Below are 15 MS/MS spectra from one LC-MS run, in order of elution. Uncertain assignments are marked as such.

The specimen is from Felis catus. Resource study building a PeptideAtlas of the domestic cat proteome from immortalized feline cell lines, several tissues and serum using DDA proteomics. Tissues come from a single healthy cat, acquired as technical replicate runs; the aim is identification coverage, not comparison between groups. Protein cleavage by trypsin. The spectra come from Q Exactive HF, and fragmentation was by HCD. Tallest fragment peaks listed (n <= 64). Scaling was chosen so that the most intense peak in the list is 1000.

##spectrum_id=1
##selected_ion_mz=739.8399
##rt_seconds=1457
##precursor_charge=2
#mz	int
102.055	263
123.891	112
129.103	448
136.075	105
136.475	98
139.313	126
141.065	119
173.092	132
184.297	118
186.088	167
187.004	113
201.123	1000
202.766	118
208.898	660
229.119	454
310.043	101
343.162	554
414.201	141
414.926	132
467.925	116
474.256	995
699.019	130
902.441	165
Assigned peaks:
- 474.256: y4+
- 229.119: b2+ +DI
- 343.162: b3+ +N
- 414.201: b4+ +A
- 129.103: y1-H2O+
- 201.123: a2+
- 186.088: internal-NA
- 102.055: immonium E
- 136.075: immonium Y
Rank 1: DINAYNGQEPTEK, fairly confident

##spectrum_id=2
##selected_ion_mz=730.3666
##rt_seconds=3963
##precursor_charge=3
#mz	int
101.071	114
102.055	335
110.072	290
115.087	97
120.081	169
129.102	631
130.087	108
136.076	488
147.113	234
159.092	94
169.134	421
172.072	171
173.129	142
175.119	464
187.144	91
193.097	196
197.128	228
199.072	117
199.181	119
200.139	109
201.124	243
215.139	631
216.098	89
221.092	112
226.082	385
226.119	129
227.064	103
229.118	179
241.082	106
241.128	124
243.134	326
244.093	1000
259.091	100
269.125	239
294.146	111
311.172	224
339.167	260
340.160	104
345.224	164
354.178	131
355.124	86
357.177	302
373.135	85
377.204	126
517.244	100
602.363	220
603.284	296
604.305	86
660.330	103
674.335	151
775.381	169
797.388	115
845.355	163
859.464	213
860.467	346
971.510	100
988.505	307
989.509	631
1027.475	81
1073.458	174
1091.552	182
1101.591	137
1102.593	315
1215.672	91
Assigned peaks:
- 147.113: y1+ +K
- 377.204: y3+ +TE
- 674.335: y6+ +APE
- 775.381: y7+ +T
- 200.139: b2+ +KA
- 845.355: b7+
- 1073.458: b9+ +ID
- 129.102: y1-H2O+
- 130.087: y1-NH3+
- 311.172: b3-H2O+
- 102.055: immonium E
Rank 1: KAEEEEEIDIDLTAPETEK, fairly confident
Probably co-isolated: ENLLEEQGSIAVR (2+, m/z 729.38): y1+ 175.119, b2+ 244.093, y3+ 345.224, b3+ 357.177, y6+ 602.363, y8+ 859.464, y9+ 988.505, y10+ 1101.591

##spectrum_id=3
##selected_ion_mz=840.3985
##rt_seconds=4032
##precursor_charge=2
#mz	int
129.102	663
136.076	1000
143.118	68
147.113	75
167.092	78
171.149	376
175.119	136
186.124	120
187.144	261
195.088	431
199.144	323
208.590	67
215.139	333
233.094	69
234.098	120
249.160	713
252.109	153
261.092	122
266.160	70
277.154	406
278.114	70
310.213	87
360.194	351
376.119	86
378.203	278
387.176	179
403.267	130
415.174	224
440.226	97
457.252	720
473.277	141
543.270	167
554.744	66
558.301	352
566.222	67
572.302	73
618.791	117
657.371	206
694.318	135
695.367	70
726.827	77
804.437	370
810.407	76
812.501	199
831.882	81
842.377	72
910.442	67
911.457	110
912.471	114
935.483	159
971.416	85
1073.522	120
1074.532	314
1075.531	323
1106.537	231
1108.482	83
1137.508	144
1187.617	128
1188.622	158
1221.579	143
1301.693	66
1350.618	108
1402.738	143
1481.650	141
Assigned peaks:
- 175.119: y1+ +R
- 360.194: y4+ +GAG
- 457.252: y5+ +P
- 558.301: y6+ +T
- 657.371: y7+ +V
- 804.437: y8+ +F
- 935.483: y9+ +M
- 1106.537: y11+ +GN
- 1221.579: y12+ +D
- 1350.618: y13+ +E
- 1481.650: y14+ +M
- 199.144: b2+ +VV
- 440.226: y5-NH3+
- 171.149: a2+
- 831.882: precursor-NH3++
- 376.119: internal-MED
Rank 1: VVMEDGNMFVTPGAGR, confident

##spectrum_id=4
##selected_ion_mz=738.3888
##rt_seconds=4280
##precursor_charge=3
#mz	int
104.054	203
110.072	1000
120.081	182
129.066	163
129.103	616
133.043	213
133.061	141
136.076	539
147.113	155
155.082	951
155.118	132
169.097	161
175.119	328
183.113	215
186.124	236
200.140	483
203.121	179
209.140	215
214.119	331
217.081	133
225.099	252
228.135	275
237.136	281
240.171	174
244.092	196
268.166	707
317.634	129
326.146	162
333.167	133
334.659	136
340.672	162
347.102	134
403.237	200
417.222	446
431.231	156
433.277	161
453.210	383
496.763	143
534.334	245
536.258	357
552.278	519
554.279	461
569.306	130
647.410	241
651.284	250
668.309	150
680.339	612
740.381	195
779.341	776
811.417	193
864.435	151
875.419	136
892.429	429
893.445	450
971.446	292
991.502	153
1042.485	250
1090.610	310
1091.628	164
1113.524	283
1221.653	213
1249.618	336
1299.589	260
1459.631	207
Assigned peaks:
- 147.113: y1+ +K
- 433.277: y4+ +GTK
- 647.410: y6+ +LT
- 1090.610: y10+
- 1221.653: y11+ +M
- 225.099: b2+ +HS
- 453.210: b4+ +VE
- 552.278: b5+ +V
- 680.339: b6+ +Q
- 340.672: b6++
- 893.445: b8+ +VN
- 496.763: b9++ +V
- 129.103: y1-H2O+
- 104.054: immonium M
- 110.072: immonium H
Rank 1: HSVEVQVNVMSENILTGTKK, confident

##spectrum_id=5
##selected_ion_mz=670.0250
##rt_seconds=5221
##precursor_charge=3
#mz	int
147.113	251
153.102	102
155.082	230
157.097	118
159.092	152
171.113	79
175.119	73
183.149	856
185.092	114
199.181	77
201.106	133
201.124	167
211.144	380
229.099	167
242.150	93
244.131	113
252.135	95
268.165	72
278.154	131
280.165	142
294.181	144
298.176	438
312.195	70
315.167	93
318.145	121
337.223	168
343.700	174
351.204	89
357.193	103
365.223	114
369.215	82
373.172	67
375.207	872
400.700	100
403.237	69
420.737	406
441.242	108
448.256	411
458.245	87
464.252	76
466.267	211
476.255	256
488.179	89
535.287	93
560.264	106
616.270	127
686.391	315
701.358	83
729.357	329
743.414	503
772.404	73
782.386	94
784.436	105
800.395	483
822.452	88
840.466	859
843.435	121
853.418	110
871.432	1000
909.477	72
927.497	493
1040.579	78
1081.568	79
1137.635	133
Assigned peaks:
- 147.113: y1+ +K
- 278.154: y2+ +M
- 375.207: y3+ +P
- 476.255: y4+ +T
- 686.391: y6+ +PL
- 343.700: y6++
- 743.414: y7+ +G
- 840.466: y8+ +P
- 420.737: y8++
- 927.497: y9+ +S
- 464.252: y9++
- 1040.579: y10+ +I
- 1137.635: y11+ +P
- 244.131: b2+ +KD
- 373.172: b3+ +E
- 616.270: b5+ +WG
- 729.357: b6+ +L
- 800.395: b7+ +A
- 400.700: b7++
- 871.432: b8+ +A
- 1081.568: b10+ +PI
- 357.193: y3-H2O+
- 458.245: y4-H2O+
- 822.452: y8-H2O+
- 782.386: b7-H2O+
- 853.418: b8-H2O+
- 701.358: b14-H2O++
- 772.404: a7+
- 843.435: a8+
- 155.082: internal-PG
- 157.097: internal-SP-CO
- 171.113: internal-GL
- 183.149: internal-PI-CO
- 185.092: internal-SP
- 201.106: internal-PM-CO
- 201.124: internal-IS
- 211.144: internal-PI
- 229.099: internal-PM
- 242.150: internal-GLA
- 252.135: internal-PGP
- 268.165: internal-GPL
- 280.165: internal-PIS-H2O
- 298.176: internal-PIS
- 369.215: internal-APIS
- 466.267: internal-PGPLT
- 488.179: internal-DEWG
- 159.092: immonium W
Rank 1: KDEWGLAAPISPGPLTPMK, confident

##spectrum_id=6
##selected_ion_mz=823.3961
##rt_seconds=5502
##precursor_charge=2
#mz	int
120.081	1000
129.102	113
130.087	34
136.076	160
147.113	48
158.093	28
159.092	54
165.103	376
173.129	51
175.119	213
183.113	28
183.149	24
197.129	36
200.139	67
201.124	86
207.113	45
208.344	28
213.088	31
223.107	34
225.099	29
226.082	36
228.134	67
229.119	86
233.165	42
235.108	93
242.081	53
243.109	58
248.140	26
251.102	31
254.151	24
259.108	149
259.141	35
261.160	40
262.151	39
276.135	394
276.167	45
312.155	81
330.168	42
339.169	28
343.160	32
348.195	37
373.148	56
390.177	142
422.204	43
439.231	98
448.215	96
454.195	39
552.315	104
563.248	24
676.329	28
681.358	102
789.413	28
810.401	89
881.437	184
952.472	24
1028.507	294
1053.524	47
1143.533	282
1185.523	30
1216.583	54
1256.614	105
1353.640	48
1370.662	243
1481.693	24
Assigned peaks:
- 175.119: y1+ +R
- 276.167: y2+ +T
- 439.231: y3+ +Y
- 552.315: y4+ +I
- 681.358: y5+ +E
- 810.401: y6+ +E
- 881.437: y7+ +A
- 1028.507: y8+ +F
- 1143.533: y9+ +D
- 1256.614: y10+ +L
- 1370.662: y11+ +N
- 276.135: b2+ +FQ
- 390.177: b3+ +N
- 158.093: y1-NH3+
- 259.141: y2-NH3+
- 422.204: y3-NH3+
- 1353.640: y11-NH3+
- 1481.693: y12-NH3+
- 259.108: b2-NH3+
- 373.148: b3-NH3+
- 248.140: a2+
- 200.139: internal-NL-CO
- 201.124: internal-LD-CO
- 228.134: internal-NL
- 229.119: internal-LD
- 243.109: internal-QN
- 343.160: internal-NLD
- 120.081: immonium F
- 136.076: immonium Y
Rank 1: FQNLDFAEEIYTR, confident

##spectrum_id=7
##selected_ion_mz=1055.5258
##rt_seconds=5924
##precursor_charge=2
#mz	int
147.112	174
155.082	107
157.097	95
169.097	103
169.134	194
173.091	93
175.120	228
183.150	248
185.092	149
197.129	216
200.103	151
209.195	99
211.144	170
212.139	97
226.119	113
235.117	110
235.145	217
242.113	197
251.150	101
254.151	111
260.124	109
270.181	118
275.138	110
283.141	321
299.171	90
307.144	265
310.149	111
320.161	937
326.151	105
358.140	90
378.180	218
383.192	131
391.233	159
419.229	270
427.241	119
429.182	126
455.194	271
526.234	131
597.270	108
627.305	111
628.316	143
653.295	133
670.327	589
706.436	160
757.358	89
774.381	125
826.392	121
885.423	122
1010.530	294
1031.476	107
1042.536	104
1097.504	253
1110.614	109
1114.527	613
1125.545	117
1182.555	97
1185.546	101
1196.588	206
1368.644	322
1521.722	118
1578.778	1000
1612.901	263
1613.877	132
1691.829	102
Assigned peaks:
- 175.120: y1+ +R
- 627.305: y5+
- 1010.530: y10+
- 1125.545: y11+ +D
- 1196.588: y12+ +A
- 1368.644: y14+ +GD
- 1578.778: y16+ +PI
- 1691.829: y17+ +L
- 157.097: b2+ +GV
- 320.161: b3+ +Y
- 419.229: b4+ +V
- 391.233: a4+
- 383.192: internal-PIGD
Rank 1: GVYVLPIGDADAAAAVTTSYR, fairly confident

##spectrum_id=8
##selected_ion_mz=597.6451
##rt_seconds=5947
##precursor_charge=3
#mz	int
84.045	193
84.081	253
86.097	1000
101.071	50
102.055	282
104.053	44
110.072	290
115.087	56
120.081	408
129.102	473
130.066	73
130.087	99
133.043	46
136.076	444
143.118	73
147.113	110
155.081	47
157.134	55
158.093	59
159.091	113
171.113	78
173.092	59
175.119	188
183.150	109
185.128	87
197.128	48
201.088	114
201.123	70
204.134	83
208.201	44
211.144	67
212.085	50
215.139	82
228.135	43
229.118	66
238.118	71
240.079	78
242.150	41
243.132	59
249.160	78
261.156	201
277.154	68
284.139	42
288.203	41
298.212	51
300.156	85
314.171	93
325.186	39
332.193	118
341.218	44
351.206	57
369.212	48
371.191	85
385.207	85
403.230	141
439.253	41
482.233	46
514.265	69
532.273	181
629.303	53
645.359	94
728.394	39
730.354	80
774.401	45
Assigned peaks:
- 147.113: y1+ +K
- 204.134: y2+ +G
- 261.156: y3+ +G
- 332.193: y4+ +A
- 403.230: y5+ +A
- 532.273: y6+ +E
- 774.401: y8+ +EI
- 211.144: b2+ +LP
- 369.212: b4+ +GT
- 645.359: b6+ +IY
- 129.102: y1-H2O+
- 130.087: y1-NH3+
- 514.265: y6-H2O+
- 351.206: b4-H2O+
- 728.394: b7-H2O+
- 183.150: a2+
- 341.218: a4+
- 314.171: internal-IEA
- 385.207: internal-IEAA
- 84.045: immonium E-H2O
- 84.081: immonium K-NH3
- 86.097: immonium L/I
- 102.055: immonium E
- 136.076: immonium Y
Rank 1: LPGTIYTAAEEIEAAGGK, confident

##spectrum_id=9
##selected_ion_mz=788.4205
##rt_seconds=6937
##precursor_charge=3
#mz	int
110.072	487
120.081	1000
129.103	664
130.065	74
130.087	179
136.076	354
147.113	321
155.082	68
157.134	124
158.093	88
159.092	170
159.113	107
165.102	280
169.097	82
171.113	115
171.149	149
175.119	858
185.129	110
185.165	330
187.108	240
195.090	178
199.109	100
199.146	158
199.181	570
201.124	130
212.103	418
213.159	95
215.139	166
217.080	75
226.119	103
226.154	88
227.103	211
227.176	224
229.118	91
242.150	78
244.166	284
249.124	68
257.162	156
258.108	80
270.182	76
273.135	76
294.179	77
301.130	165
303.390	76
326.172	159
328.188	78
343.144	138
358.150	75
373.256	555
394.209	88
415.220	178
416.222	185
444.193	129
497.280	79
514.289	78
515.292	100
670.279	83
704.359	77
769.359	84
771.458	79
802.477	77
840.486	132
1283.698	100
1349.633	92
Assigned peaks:
- 147.113: y1+ +K
- 840.486: y7+
- 1283.698: y11+
- 213.159: b2+ +LV
- 129.103: y1-H2O+
- 130.087: y1-NH3+
- 185.165: a2+
- 136.076: immonium Y
Rank 1: LVPNMTPEVVSEQVTSYLTKK, tentative

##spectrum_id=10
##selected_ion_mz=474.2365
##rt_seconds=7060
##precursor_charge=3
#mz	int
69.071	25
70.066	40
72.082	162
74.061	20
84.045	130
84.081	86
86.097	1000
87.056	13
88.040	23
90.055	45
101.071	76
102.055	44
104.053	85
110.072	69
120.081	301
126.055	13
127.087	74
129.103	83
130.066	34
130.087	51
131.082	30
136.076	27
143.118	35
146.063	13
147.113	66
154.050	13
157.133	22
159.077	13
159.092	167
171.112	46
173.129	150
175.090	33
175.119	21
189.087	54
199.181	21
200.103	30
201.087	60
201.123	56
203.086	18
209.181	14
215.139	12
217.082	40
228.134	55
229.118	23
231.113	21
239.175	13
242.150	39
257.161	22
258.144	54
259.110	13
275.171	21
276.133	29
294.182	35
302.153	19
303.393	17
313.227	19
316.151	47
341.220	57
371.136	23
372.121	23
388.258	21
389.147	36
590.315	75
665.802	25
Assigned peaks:
- 147.113: y1+ +K
- 74.061: y1++
- 275.171: y2+ +Q
- 388.258: y3+ +L
- 590.315: y5+ +SD
- 217.082: b2+ +SE
- 129.103: y1-H2O+
- 130.087: y1-NH3+
- 257.161: y2-H2O+
- 258.144: y2-NH3+
- 189.087: a2+
- 316.151: internal-SDL
- 371.136: internal-WSD-H2O
- 389.147: internal-WSD
- 84.045: immonium E-H2O
- 84.081: immonium K-NH3
- 86.097: immonium L/I
- 88.040: immonium D
- 101.071: immonium Q
- 102.055: immonium E
- 159.092: immonium W
Rank 1: SEWSDLLSDLQK, fairly confident

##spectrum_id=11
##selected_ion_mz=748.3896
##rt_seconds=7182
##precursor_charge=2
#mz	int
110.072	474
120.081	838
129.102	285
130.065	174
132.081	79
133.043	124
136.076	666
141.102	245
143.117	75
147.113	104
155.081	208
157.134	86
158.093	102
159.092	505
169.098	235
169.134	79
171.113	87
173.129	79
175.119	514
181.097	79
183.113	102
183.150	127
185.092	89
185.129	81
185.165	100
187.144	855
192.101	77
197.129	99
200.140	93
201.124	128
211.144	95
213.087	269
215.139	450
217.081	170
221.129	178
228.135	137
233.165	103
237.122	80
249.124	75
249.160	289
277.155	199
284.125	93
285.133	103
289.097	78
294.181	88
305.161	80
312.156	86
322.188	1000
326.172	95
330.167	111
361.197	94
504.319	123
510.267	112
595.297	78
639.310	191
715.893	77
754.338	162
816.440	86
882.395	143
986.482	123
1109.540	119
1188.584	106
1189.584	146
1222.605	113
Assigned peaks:
- 175.119: y1+ +R
- 986.482: y7+
- 1222.605: b10+
- 158.093: y1-NH3+
- 215.139: a2+
- 120.081: immonium F
- 133.043: immonium C(cam)
- 136.076: immonium Y
Rank 1: EIPGIC[Carbamidomethyl]YFLEVR, tentative

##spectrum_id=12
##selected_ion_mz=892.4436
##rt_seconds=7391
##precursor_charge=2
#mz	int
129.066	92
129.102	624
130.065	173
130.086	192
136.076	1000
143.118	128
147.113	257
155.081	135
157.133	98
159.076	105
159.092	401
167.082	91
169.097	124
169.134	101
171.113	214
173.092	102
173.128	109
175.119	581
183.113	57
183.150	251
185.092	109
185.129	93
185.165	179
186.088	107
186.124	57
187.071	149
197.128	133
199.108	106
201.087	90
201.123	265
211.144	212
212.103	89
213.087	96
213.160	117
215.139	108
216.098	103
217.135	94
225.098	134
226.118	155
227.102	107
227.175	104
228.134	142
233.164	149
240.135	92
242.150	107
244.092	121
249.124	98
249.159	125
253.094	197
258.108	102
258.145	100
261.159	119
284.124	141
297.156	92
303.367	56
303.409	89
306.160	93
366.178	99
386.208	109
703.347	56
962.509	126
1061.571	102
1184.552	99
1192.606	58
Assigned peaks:
- 175.119: y1+ +R
- 962.509: y8+
- 1061.571: y9+ +V
- 1192.606: y10+ +M
- 306.160: a2+
- 159.092: immonium W
Rank 1: WFEEMVTTTLELER, fairly confident

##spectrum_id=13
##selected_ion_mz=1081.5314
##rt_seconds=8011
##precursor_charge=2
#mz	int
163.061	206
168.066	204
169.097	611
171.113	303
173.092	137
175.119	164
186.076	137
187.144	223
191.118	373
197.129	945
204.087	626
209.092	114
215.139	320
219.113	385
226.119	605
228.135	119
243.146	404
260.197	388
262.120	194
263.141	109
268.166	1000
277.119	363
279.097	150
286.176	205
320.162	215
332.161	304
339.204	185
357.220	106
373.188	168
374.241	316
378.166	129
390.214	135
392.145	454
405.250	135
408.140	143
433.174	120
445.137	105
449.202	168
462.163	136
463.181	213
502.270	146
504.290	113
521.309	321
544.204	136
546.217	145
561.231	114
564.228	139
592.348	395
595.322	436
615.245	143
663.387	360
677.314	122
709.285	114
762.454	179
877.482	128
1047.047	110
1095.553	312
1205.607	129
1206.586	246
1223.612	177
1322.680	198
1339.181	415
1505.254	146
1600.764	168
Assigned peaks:
- 260.197: y2+ +KI
- 374.241: y3+ +N
- 521.309: y4+ +F
- 592.348: y5+ +A
- 663.387: y6+ +A
- 762.454: y7+ +V
- 877.482: y8+ +D
- 1095.553: y10+ +SM
- 1223.612: y11+ +Q
- 1322.680: y12+ +V
- 1600.764: y14+ +DY
- 215.139: b2+ +IT
- 286.176: b3+ +A
- 677.314: b6+ +FED
- 357.220: y3-NH3+
- 504.290: y4-NH3+
- 1205.607: y11-H2O+
- 1206.586: y11-NH3+
- 197.129: b2-H2O+
- 268.166: b3-H2O+
- 187.144: a2+
- 320.162: internal-TAF
- 378.166: internal-DYV
- 390.214: internal-FNK
- 392.145: internal-FED
- 408.140: internal-EDY
- 433.174: internal-SMDV
- 449.202: internal-TAFE
- 462.163: internal-QSMD
- 463.181: internal-AFED
Rank 1: ITAFEDYVQSMDVAAFNKI, confident

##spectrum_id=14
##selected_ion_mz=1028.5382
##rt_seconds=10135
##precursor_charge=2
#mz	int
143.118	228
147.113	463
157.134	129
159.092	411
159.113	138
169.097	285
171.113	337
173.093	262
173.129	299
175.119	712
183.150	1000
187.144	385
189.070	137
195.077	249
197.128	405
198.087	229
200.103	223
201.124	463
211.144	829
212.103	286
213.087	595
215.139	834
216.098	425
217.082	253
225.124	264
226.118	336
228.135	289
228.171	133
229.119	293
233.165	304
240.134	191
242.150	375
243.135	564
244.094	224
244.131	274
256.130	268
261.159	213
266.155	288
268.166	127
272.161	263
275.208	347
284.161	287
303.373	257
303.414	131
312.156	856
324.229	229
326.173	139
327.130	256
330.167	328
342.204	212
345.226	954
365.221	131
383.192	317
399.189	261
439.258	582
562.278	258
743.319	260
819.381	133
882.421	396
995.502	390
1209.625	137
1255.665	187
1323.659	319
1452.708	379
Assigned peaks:
- 175.119: y1+ +R
- 345.226: y3+ +GL
- 882.421: y8+
- 995.502: y9+ +L
- 1209.625: y11+ +TL
- 1323.659: y12+ +N
- 1452.708: y13+ +E
- 243.135: b2+ +EL
- 225.124: b2-H2O+
- 215.139: a2+
- 244.094: internal-ADG
Rank 1: ELFTLENTLLGYMADGLR, fairly confident

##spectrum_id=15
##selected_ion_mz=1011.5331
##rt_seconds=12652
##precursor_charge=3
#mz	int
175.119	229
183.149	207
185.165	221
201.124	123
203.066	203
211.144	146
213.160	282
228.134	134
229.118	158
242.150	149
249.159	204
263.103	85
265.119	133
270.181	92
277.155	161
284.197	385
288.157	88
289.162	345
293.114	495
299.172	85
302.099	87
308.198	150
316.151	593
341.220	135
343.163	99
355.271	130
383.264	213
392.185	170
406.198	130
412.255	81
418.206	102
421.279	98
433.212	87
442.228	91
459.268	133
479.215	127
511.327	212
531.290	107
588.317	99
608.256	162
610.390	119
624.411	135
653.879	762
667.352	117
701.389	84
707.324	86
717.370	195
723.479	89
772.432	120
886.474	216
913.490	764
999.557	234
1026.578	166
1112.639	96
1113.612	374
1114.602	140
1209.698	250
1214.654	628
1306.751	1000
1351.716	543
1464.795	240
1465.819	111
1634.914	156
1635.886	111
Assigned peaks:
- 175.119: y1+ +R
- 289.162: y2+ +N
- 418.206: y3+ +E
- 531.290: y4+ +L
- 717.370: y5+ +W
- 913.490: y7+ +PV
- 1026.578: y8+ +L
- 1113.612: y9+ +S
- 1214.654: y10+ +T
- 1351.716: y11+ +H
- 1464.795: y12+ +L
- 1634.914: y14+ +GL
- 203.066: b2+ +SD
- 316.151: b3+ +L
- 479.215: b4+ +Y
- 608.256: b5+ +E
- 707.324: b6+ +V
- 667.352: y11-H2O++
- 288.157: a3+
- 284.197: internal-GLL
- 341.220: internal-VIQ
- 392.185: internal-DLY
- 406.198: internal-LYE
- 433.212: internal-FDGL
Rank 1: SDLYEVIQSTFDGLLHTSLPVWLENR, confident